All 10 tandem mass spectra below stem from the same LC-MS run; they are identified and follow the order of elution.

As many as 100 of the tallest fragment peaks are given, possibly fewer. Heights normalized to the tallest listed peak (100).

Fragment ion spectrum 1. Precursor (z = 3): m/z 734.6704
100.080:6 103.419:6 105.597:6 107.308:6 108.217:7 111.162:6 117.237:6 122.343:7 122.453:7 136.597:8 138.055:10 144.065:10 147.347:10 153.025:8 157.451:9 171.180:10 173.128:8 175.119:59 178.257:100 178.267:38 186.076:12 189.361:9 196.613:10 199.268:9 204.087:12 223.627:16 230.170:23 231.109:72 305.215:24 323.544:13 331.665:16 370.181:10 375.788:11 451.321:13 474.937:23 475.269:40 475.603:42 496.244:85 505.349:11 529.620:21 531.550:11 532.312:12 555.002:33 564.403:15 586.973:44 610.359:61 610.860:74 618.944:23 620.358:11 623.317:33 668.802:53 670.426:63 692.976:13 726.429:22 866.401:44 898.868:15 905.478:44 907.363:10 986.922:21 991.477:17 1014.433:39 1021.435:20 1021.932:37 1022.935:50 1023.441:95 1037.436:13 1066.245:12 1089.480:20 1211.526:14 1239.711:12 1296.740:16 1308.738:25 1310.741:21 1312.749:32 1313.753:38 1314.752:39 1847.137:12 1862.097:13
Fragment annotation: 175.119 y1, 223.627 y3++, 331.665 y5++, 991.477 y8, 496.244 y8++, 668.802 y11++, 898.868 y15++, 623.317 b3, 866.401 b5, 1211.526 b8, 1014.433 b15++, 1089.480 y9-NH3, 305.215 tag ion
Possible identities:
- (+304.21)-TGC(+57.02)QDTEDTVESERDR (probable)
Formula: C79[13C]7H141N25[15N]2O38S | Bond coverage: 7 of 15 | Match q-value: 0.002

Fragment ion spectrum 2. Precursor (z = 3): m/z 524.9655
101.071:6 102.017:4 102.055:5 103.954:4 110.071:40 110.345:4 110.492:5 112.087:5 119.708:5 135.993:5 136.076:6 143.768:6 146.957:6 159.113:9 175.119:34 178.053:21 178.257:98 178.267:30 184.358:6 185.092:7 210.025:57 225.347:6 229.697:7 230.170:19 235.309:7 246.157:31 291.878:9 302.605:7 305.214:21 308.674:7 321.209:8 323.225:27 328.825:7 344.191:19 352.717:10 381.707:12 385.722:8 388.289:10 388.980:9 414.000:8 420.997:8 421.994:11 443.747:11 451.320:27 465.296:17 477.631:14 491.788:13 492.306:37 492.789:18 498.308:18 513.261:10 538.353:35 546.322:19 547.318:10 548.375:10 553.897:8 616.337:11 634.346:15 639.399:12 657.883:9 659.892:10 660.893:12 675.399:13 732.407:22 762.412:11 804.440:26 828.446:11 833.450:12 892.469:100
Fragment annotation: 451.320 y1, 538.353 y2, 639.399 y3, 547.318 b4, 634.346 b5, 762.412 b7, 833.450 b8, 616.337 b5-H2O, 305.214 tag ion
Possible identities:
- (+304.21)-GAGGSAGATTSK(+304.21) (probable)
Formula: C53[13C]14H115N15[15N]4O23 | Bond coverage: 7 of 11 | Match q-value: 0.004

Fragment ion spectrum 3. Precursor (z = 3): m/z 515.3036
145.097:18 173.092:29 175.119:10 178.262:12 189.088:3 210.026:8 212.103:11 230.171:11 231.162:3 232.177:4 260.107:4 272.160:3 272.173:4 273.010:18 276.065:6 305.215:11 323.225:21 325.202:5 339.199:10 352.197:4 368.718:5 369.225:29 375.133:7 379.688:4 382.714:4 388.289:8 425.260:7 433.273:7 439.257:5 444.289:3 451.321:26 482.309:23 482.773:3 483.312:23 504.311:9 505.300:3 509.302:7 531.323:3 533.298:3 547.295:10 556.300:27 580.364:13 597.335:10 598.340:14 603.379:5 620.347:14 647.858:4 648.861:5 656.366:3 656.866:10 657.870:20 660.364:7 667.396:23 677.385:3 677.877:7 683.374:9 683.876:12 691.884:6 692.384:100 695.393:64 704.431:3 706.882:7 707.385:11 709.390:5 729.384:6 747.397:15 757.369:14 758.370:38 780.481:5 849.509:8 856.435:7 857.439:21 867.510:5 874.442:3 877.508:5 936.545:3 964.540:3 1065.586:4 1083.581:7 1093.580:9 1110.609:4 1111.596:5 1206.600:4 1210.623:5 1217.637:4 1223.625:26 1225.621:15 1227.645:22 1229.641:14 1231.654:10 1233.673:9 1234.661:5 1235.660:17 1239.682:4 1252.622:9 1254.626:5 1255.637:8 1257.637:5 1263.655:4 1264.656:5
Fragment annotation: 451.321 y1, 580.364 y2, 667.396 y3, 780.481 y4, 867.510 y5, 1083.581 y7, 231.162 b1++, 677.385 b3, 339.199 b3++, 382.714 b4++, 877.508 b5, 439.257 b5++, 964.540 b6, 482.773 b6++, 1093.580 b7, 547.295 b7++, 849.509 y5-H2O, 531.323 b2-NH3, 660.364 b3-NH3, 747.397 b4-NH3, 936.545 a6, 1065.586 a7, 509.302 prec-H2O+++, 305.215 tag ion
Possible identities:
- (+304.21)-RSESLSEK(+304.21) (confident)
Formula: C53[13C]14H116N14[15N]4O22 | Bond coverage: 6 of 7 | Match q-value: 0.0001

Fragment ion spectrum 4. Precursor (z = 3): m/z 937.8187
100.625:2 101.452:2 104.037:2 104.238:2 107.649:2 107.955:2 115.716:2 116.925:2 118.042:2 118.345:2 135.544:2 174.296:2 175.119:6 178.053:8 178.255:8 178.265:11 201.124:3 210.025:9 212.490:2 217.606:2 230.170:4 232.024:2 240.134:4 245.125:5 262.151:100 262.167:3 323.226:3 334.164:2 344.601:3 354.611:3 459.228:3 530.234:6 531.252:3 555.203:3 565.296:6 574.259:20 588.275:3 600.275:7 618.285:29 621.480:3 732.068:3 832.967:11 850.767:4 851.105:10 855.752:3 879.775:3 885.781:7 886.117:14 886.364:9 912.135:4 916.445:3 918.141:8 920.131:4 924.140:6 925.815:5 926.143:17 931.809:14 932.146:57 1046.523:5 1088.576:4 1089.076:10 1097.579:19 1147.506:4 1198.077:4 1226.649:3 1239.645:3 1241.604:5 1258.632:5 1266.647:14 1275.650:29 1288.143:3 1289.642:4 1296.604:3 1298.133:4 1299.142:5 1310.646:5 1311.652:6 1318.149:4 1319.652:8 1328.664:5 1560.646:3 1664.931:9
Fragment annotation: 175.119 y1, 262.151 y2, 217.606 y4++, 531.252 y5, 618.285 y6, 1147.506 y12, 574.259 y12++, 565.296 b2, 1664.931 b9, 832.967 b9++, 1097.579 b15++, 1275.650 b19++, 245.125 y2-NH3, 600.275 y6-H2O, 916.445 y16-NH3++, 1088.576 b15-H2O++, 1089.076 b15-NH3++, 1266.647 b19-H2O++, 1310.646 b20-NH3++, 931.809 prec-H2O+++, 932.146 prec-NH3+++
Possible identities:
- (+304.21)-MELERPGK(+304.21)DGGSRGDSPGDSR (probable)
Formula: C102[13C]14H193N33[15N]4O41S | Bond coverage: 7 of 20 | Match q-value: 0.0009

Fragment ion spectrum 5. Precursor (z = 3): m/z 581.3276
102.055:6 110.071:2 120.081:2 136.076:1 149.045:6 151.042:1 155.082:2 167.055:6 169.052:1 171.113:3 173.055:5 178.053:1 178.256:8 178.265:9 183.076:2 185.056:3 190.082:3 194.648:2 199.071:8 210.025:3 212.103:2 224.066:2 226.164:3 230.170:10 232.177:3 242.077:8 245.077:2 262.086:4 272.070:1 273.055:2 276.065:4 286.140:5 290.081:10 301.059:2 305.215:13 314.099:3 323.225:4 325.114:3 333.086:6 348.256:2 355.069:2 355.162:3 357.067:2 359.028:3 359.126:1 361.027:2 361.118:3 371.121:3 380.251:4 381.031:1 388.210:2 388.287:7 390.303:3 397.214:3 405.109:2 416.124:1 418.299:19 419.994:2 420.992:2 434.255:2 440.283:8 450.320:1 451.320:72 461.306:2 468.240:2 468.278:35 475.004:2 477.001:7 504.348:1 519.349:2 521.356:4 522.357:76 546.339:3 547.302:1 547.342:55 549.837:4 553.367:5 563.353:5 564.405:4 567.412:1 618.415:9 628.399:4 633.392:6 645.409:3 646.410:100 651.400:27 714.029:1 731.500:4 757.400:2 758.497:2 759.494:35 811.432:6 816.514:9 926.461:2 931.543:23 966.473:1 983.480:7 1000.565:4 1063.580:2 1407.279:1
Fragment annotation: 451.320 y1, 226.164 y1++, 522.357 y2, 651.400 y3, 811.432 y4, 926.461 y5, 983.480 y6, 418.299 b1, 547.342 b2, 646.410 b3, 759.494 b4, 816.514 b5, 931.543 b6, 504.348 y2-H2O, 633.392 y3-H2O, 397.214 y4-H2O++, 628.399 b3-H2O, 390.303 a1, 519.349 a2, 618.415 a3, 731.500 a4, 171.113 internal IG, 173.055 internal GD, 262.086 internal C(+57.02)E-CO, 272.070 internal C(+57.02)E-H2O, 276.065 internal DC(+57.02), 286.140 internal IGD, 290.081 internal C(+57.02)E, 333.086 internal GDC(+57.02), 361.118 internal C(+57.02)EA, 405.109 internal DC(+57.02)E, 102.055 E immonium, 305.215 tag ion
Possible identities:
- (+304.21)-IEVIGDC(+57.02)EAK(+304.21) (confident)
Formula: C63[13C]14H130N14[15N]4O24S | Bond coverage: 9 of 9 | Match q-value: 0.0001

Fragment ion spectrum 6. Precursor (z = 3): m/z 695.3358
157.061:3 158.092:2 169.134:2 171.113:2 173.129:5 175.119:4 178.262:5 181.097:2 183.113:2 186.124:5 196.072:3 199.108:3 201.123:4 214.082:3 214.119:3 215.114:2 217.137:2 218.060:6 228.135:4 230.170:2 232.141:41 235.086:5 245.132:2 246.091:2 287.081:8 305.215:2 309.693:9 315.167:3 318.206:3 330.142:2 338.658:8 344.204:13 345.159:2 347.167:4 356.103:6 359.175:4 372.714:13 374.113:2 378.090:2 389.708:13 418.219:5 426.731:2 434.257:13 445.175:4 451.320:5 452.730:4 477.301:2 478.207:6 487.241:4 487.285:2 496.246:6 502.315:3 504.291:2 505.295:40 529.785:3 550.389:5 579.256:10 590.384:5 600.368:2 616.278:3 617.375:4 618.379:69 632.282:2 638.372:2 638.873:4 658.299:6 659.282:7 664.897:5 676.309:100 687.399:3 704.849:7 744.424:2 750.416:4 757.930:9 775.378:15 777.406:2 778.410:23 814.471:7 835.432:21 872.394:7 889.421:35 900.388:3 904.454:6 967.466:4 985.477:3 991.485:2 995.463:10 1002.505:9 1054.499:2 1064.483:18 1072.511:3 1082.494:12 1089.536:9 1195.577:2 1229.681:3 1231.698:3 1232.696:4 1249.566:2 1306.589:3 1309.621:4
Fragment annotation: 175.119 y1, 232.141 y2, 347.167 y3, 478.207 y4, 579.256 y5, 676.309 y6, 338.658 y6++, 775.378 y7, 889.421 y8, 1002.505 y9, 1089.536 y10, 1249.566 y11, 1306.589 y12, 434.257 b1, 505.295 b2, 618.379 b3, 778.410 b4, 835.432 b5, 995.463 b6, 1082.494 b7, 1195.577 b8, 1309.621 b9, 158.092 y1-NH3, 215.114 y2-NH3, 330.142 y3-NH3, 658.299 y6-H2O, 659.282 y6-NH3, 872.394 y8-NH3, 985.477 y9-NH3, 1072.511 y10-NH3, 616.278 y11-H2O++, 487.285 b2-H2O, 600.368 b3-H2O, 1064.483 b7-H2O, 477.301 a2, 590.384 a3, 750.416 a4, 967.466 a6, 1054.499 a7, 171.113 internal PT-CO, 173.129 internal SL-CO, 181.097 internal PT-H2O, 183.113 internal SL-H2O, 186.124 internal NV-CO, 199.108 internal PT, 201.123 internal SL, 214.119 internal NV, 218.060 internal C(+57.02)G, 228.135 internal LN, 315.167 internal SLN, 345.159 internal ALC(+57.02), 378.090 internal C(+57.02)GC(+57.02), 445.175 internal PTMD, 305.215 tag ion
Possible identities:
- (+304.21)-EALC(+57.02)GC(+57.02)SLNVPTMDGR (confident)
Formula: C78[13C]7H143N23[15N]2O29S3 | Bond coverage: 15 of 15 | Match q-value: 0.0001

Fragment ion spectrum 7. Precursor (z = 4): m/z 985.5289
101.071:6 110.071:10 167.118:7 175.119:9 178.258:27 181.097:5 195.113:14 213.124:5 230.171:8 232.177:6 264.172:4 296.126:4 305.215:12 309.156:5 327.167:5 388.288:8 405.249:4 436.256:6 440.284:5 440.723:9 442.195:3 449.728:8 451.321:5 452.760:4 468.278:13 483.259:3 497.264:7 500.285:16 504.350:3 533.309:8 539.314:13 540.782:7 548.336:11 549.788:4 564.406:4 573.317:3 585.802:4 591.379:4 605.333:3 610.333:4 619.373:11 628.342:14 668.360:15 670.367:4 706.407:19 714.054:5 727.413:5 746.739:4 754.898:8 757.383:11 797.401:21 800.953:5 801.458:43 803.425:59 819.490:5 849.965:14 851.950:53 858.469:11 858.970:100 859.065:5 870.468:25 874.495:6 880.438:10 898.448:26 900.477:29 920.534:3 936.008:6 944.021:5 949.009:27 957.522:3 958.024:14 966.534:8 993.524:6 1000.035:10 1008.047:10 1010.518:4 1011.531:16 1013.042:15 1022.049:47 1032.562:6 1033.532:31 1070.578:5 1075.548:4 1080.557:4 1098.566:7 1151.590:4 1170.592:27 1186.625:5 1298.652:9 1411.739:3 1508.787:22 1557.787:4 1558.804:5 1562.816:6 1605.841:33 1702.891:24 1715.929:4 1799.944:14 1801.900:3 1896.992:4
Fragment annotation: 175.119 y1, 500.285 y4, 628.342 y5, 757.383 y6, 870.468 y7, 1033.532 y8, 1170.592 y9, 585.802 y9++, 1298.652 y10, 1411.739 y11, 1508.787 y12, 754.898 y12++, 1605.841 y13, 803.425 y13++, 1702.891 y14, 851.950 y14++, 1799.944 y15, 900.477 y15++, 1896.992 y16, 949.009 y16++, 1013.042 y17++, 468.278 b1, 539.314 b2, 668.360 b3, 797.401 b4, 898.448 b5, 1011.531 b6, 1098.566 b7, 801.458 b9++, 858.970 b10++, 958.024 b12++, 1022.049 b13++, 1070.578 b14++, 483.259 y4-NH3, 610.333 y5-H2O, 880.438 b5-H2O, 993.524 b6-H2O, 1080.557 b7-H2O, 1151.590 b8-H2O, 849.965 b10-H2O++, 440.284 a1, 167.118 internal PP-CO, 195.113 internal PP, 309.156 internal PTQ-H2O, 327.167 internal PTQ, 405.249 internal PPPL, 436.256 internal PPLQ, 442.195 internal DPTQ, 504.350 internal AK(+304.21), 533.309 internal PPPLQ, 548.336 internal K(+304.21)D, 573.317 internal PPLQH, 591.379 internal SAK(+304.21), 619.373 internal AK(+304.21)D, 670.367 internal PPPLQH, 706.407 internal SAK(+304.21)D, 101.071 Q immonium, 110.071 H immonium, 305.215 tag ion
Possible identities:
- (+304.21)-YAEETLSAK(+304.21)DPTQPPPPPLQHYLEQPVER (confident)
Formula: C166[13C]14H278N40[15N]4O54 | Bond coverage: 24 of 28 | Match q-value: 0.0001

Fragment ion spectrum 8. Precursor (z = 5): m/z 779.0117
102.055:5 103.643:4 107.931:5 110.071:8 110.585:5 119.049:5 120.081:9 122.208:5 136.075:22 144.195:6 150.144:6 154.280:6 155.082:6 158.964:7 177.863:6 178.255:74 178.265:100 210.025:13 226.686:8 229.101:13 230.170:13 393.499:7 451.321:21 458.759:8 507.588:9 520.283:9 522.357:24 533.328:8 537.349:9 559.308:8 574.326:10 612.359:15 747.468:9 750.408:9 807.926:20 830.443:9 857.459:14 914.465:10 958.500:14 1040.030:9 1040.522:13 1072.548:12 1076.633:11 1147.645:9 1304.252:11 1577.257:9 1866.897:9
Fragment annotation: 1076.633 y7, 612.359 y8++, 807.926 y11++, 857.459 y12++, 533.328 b2, 1147.645 b7, 574.326 b7++, 958.500 b14++, 1040.030 b15++, 102.055 E immonium, 110.071 H immonium, 120.081 F immonium, 136.075 Y immonium
Possible identities:
- (+304.21)-VEHINLHPELDGQEYVVEFDFPGK(+304.21)DSIR (probable)
Formula: C164[13C]14H270N40[15N]4O53 | Bond coverage: 8 of 27 | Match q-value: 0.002

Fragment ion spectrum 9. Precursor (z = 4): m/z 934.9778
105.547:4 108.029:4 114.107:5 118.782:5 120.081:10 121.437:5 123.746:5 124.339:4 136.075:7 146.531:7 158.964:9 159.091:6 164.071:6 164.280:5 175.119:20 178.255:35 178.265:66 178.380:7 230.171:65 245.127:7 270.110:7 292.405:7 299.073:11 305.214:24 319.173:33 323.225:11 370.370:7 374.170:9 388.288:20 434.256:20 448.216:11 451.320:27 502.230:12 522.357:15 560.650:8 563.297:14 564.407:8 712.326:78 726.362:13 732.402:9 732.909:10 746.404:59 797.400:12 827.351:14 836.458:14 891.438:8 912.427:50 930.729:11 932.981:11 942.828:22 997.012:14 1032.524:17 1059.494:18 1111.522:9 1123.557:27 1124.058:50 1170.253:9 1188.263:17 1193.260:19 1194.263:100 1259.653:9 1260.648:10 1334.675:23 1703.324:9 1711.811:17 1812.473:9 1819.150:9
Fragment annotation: 175.119 y1, 319.173 y3, 448.216 y4, 712.326 y6, 827.351 y7, 1259.653 y8, 1123.557 y16++, 434.256 b1, 563.297 b2, 726.362 b3, 797.400 b4, 912.427 b5, 1059.494 b6, 746.404 b7++, 932.981 b10++, 997.012 b11++, 1032.524 b12++, 1188.263 b22+++, 245.127 y2-NH3, 930.729 prec-NH3++++, 374.170 internal PFE, 502.230 internal PFEQ, 120.081 F immonium, 136.075 Y immonium, 159.091 W immonium, 305.214 tag ion, 1124.058 y16++ isotope, 1260.648 y8 isotope
Possible identities:
- (+304.21)-EEYADFK(+304.21)PFEQAWEVK(+304.21)DTYEGSR (confident)
Formula: C152[13C]21H253N33[15N]6O52 | Bond coverage: 16 of 22 | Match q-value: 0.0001

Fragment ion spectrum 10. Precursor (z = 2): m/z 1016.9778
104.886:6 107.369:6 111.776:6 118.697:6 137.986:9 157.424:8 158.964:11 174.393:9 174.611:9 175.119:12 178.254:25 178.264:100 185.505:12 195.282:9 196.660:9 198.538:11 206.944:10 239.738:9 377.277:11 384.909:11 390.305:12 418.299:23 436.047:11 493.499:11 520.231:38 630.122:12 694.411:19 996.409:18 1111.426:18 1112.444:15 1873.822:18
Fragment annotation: 175.119 y1, 520.231 y4, 996.409 y8, 1111.426 y9, 418.299 b1, 694.411 b3, 390.305 a1
Possible identities:
- (+304.21)-IEFLDDVMMDAC(+57.02)NR (probable)
Formula: C79[13C]7H138N20[15N]2O28S3 | Bond coverage: 6 of 13 | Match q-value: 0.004

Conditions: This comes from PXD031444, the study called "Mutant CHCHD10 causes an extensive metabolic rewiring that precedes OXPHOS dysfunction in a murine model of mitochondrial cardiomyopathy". Sample organism: Mus musculus. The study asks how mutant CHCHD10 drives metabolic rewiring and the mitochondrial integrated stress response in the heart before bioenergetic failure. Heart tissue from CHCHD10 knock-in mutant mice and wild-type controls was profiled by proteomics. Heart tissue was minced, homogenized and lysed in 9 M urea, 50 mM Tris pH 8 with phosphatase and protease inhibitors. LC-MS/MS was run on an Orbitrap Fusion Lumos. Recorded for this sample: material: heart. Digest: trypsin. Instrument: Orbitrap Fusion Lumos; fragmentation: HCD.